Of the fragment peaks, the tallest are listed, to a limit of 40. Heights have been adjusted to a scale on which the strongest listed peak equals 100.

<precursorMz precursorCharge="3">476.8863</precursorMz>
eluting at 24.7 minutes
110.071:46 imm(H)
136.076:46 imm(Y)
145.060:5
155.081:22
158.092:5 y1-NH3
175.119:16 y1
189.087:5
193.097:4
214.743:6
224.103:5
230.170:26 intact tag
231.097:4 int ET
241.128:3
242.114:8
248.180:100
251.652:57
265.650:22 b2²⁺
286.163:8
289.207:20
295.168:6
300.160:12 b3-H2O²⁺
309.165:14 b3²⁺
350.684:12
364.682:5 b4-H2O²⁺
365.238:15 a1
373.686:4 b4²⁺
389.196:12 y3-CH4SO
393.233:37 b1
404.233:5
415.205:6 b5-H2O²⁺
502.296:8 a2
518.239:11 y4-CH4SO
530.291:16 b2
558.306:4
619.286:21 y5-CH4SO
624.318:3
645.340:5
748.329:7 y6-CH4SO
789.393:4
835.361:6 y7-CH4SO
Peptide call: (+229.16)-YHSETEM(+15.99)MR
Posterior probability: 60%
Also possible: (+229.16)-YHSETEMM(+15.99)R 35%
Precursor neutral mass: 1427.637 Da

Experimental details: Protease for the digest: trypsin.